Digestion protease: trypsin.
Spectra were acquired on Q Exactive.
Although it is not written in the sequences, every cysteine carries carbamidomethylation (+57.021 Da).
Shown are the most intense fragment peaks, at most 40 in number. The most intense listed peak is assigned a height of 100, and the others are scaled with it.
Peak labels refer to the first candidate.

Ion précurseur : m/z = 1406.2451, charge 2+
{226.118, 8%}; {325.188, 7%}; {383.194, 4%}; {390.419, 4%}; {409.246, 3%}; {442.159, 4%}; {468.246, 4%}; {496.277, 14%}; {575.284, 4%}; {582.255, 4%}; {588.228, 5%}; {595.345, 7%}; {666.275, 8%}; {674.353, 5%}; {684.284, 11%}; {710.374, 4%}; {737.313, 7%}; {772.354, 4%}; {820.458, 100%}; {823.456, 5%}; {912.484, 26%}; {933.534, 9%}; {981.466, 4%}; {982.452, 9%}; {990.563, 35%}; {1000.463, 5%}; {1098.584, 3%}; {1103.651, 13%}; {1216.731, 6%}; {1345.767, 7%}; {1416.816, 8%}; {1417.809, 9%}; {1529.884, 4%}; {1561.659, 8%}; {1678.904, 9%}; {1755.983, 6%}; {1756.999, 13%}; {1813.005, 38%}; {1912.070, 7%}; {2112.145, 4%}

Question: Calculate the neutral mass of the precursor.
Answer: Subtract 1.00728 from the m/z and multiply the result by 2: 2810.476 Da.

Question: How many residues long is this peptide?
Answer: Peptide length = 27 residues.

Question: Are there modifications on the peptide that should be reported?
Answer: No modifications to list.

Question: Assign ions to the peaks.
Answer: 409.246 (y3+ +YVK), 496.277 (y4+ +S), 595.345 (y5+ +V), 820.458 (y7+ +PQ), 933.534 (y8+ +L), 990.563 (y9+ +G), 1103.651 (y10+ +L), 1216.731 (y11+ +L), 1345.767 (y12+ +E), 1416.816 (y13+ +A), 1529.884 (y14+ +I), 1755.983 (y16+ +PE), 1813.005 (y17+ +G), 1912.070 (y18+ +V), 772.354 (b8+), 582.255 (b6-H2O+), 684.284 (b7-NH3+), 981.466 (b10-H2O+), 982.452 (b10-NH3+), 226.118 (internal-PQ), 325.188 (internal-PQV), 383.194 (internal-VGPE), 575.284 (internal-PQVSY), 674.353 (internal-PQVSYV), 1417.809 (y13+ 13C)

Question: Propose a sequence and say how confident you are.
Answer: QAIDGDTAQVGPEIAELLGLPQVSYVK
Confidence: 99%